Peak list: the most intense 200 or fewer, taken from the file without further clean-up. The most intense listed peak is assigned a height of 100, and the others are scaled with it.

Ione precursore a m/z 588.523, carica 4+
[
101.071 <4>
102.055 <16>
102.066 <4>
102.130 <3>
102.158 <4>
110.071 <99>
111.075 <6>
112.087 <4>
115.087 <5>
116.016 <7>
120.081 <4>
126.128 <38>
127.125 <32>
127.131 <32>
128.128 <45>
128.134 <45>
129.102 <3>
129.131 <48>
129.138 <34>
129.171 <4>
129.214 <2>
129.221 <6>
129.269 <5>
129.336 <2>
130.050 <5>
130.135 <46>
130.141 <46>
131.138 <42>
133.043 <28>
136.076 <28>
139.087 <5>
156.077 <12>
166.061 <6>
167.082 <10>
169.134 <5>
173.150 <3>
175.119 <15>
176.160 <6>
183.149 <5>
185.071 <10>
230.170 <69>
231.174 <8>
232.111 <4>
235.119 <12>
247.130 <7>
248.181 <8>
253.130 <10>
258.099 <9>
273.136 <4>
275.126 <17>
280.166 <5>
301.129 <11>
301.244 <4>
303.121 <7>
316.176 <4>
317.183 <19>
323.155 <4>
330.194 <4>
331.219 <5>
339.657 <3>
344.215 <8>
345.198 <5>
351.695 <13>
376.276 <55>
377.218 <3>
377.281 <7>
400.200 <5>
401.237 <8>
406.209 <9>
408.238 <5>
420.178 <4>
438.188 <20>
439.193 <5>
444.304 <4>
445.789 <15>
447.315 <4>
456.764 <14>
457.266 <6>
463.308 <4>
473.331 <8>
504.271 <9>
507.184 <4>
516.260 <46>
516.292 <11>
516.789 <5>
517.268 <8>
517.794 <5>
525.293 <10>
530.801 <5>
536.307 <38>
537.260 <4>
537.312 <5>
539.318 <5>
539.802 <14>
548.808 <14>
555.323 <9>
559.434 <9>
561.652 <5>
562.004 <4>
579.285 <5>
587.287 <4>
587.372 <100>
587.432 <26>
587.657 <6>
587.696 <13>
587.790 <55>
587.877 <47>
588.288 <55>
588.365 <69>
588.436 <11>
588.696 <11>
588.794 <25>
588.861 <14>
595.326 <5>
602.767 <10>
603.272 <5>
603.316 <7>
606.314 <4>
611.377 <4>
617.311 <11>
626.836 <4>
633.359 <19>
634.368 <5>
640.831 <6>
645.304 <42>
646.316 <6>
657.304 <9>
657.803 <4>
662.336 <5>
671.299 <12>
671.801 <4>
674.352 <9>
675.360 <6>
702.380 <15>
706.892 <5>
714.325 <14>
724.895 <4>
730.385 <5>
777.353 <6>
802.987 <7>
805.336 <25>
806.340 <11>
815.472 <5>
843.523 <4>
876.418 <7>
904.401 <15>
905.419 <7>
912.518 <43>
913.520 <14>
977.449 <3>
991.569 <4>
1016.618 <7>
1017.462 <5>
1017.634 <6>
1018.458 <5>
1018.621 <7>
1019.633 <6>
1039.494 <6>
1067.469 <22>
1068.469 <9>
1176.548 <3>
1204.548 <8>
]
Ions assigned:
y1 +K(+229.16): 376.276
y2 +C(+57.02): 536.307
y3 +P: 633.359
y3 2+: 317.183
b1 +(+229.16)-N: 344.215
b2 +G: 401.237
b3 +D: 516.260
b4 +E: 645.304
b5 +C(+57.02): 805.336
b6 +V: 904.401
b7 +Y: 1067.469
b8 2+ +H: 602.767
b9 2+ +H: 671.299
y4-H3PO4: 702.380
y4-H3PO4 2+: 351.695
y5-H3PO4: 815.472
y5-H3PO4 2+: 408.238
y6-H3PO4: 912.518
y6-H3PO4 2+: 456.764
y7-H3PO4 2+: 525.293
y10-H3PO4 2+: 724.895
a4: 617.311
int HP: 235.119
int HH-CO: 247.130
int YH-CO: 273.136
int HH: 275.126
int YH: 301.129
int VYH: 400.200
int YHH: 438.188
int VYHH: 537.260
imm(E): 102.055
imm(H): 110.071
imm(C(cam)): 133.043
imm(Y): 136.076
cleaved tag: 230.170
tag reporter: 126.128
tag reporter: 127.125
tag reporter: 127.131
tag reporter: 128.128
tag reporter: 128.134
tag reporter: 129.131
tag reporter: 129.138
tag reporter: 130.135
tag reporter: 130.141
tag reporter: 131.138
imm(H) iso1: 111.075
cleaved tag iso1: 231.174
y1 iso1: 377.281
int YHH iso1: 439.193
y6-H3PO4 2+ iso1: 457.266
b3 iso1: 517.268
y2 iso1: 537.312
b8 2+ iso1: 603.272
y3 iso1: 634.368
b9 2+ iso1: 671.801
b5 iso1: 806.340
y6-H3PO4 iso1: 913.520
b7 iso1: 1068.469
Proposed peptide: (+229.16)-NGDEC(+57.02)VYHHPIS(+79.97)PC(+57.02)K(+229.16) - confident
Calculated monoisotopic mass: 2350.0641 Da | Cleavages seen: 12 of 14 | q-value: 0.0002 | Precursor neutral mass: 2350.063 Da | Residues the ladder does not order: P10-S12

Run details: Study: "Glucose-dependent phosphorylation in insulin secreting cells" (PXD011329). The analysed material came from Rattus norvegicus. The sample: strain: INS-1E; material: cell lysate; medium: Krebs-Ringer bicarbonate HEPES buffer; extract: TiO2 phosphopeptide-enriched; multiplexed conditions: high glucose 16.7 mM and low glucose 2.5 mM at 5, 30 and 60 min. Enzyme used for proteolysis: trypsin. The mass spectrometer used for acquisition was LTQ Orbitrap Elite.